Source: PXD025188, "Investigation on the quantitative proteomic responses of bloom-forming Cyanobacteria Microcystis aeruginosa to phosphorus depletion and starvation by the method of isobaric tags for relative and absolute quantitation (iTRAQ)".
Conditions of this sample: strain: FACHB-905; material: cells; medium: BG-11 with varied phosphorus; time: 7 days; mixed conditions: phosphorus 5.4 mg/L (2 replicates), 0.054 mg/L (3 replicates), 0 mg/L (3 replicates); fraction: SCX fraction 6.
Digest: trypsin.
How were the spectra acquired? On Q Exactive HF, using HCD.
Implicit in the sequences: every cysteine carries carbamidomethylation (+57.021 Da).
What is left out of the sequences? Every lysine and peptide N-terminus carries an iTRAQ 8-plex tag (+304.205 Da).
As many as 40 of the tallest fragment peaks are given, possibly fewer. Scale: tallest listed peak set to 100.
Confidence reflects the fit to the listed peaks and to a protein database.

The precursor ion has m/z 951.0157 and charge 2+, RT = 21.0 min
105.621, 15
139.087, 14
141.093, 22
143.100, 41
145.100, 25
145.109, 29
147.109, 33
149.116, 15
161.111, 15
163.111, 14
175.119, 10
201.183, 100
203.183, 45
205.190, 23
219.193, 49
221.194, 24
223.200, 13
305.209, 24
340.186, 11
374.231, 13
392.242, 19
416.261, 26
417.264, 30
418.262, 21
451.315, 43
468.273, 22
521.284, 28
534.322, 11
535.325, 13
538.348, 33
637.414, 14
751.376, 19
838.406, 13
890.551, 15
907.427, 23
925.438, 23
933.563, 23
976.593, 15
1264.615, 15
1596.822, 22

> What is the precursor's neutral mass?
1900.017 Da, calculated as (m/z − 1.00728) × 2.

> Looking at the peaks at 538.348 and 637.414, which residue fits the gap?
A difference of 99.066 is observed; it matches valine (V), residue mass 99.068.

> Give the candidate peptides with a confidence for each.
* SETESSPLEVSK - 99%

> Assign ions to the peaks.
  451.315 y_1
  538.348 y_2
  637.414 y_3
  976.593 y_6
  392.242 b_1
  521.284 b_2
  751.376 b_4
  838.406 b_5
  925.438 b_6
  1264.615 b_9
  907.427 b_6-H2O
  340.186 PLE internal
  305.209 tag ion

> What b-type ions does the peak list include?
b1, b2, b4, b5, b6 and b9.

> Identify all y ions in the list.
y1, y2, y3 and y6.